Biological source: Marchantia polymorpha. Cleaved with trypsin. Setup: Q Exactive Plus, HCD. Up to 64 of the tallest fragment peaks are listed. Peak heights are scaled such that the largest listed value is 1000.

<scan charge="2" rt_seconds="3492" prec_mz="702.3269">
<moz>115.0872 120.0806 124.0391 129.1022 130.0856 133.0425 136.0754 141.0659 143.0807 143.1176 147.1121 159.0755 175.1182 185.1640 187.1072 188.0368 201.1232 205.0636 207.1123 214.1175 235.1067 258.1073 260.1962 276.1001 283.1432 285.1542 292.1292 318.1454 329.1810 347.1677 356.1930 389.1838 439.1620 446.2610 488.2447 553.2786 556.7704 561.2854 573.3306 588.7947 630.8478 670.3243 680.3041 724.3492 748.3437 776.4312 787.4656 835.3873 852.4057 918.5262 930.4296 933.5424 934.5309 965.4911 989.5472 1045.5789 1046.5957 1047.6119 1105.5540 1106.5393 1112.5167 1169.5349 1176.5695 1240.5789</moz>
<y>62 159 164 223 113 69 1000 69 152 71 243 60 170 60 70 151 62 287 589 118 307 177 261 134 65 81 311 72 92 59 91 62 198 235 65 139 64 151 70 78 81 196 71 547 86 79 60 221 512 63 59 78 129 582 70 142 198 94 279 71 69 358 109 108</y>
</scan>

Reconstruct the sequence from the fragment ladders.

The precursor ion at m/z 702.3269 carries charge 2+, so its neutral mass is 1402.639 Da.

y ladder, starting at 19.018 for water plus a proton, read from the C-terminus:
y1 147.1121: +128.0943 = K
y2 260.1962: +113.0841 = L/I
y? 446.2610: +186.0648 = tentatively W, or A + D, or E + G, order unknown
y? 561.2854: +115.0244 = D
y? 724.3492: +163.0638 = Y
y? 852.4057: +128.0565 = Q
y? 965.4911: +113.0854 = L/I
y? 1112.5167: +147.0256 = M(+15.99)
y? 1169.5349: +57.0182 = G
y? 1240.5789: +71.0440 = A
From: last y ion; to: whole peptide (MH+); difference: 163.07 = Y

Reading from the N-terminal end, the b series starts at a proton (1.007):
b2 235.1067: +234.0994 = tentatively A + Y, or F + S, or H + P, order unknown
b3 292.1292: +57.0225 = G
b4 439.1620: +147.0328 = M(+15.99)
b6 680.3041: +241.1421 = tentatively L/I + Q, order unknown

These steps get as far as YAGM[+15.9949]LQYD(186.0648 Da)LK, leaving the gaps open. L stands for leucine or isoleucine, which have the same mass.

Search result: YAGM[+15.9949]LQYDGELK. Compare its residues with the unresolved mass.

GE weighs 186.064, for the gap of 186.0648.
Calculated mass 1402.644 Da; observed 1402.639 Da.

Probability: 0.99
Peaks accounted for: 129.1022 is y1-H2O; 130.0856 is y1-NH3; 136.0754 is imm Y; 147.1121 is y1; 205.0636 is internal GM[+15.9949]; 207.1123 is a2; 235.1067 is b2; 260.1962 is y2; 276.1001 is internal AGM[+15.9949]; 292.1292 is b3; 318.1454 is internal GM[+15.9949]L; 389.1838 is internal M[+15.9949]LQ; 439.1620 is b4; 446.2610 is y4; 488.2447 is b5-CH4SO; 556.7704 is y9(2+); 561.2854 is y5; 670.3243 is precursor-CH4SO(2+); 680.3041 is b6; 724.3492 is y6; 835.3873 is y7-NH3; 852.4057 is y7; 965.4911 is y8; 1105.5540 is y10-CH4SO; 1112.5167 is y9; 1169.5349 is y10; 1240.5789 is y11
Further peaks fit a co-eluting peptide: AAAAAIFSKPEVVK [z=2] - 143.0807 is b2; 214.1175 is b3; 285.1542 is b4; 356.1930 is b5; 933.5424 is y8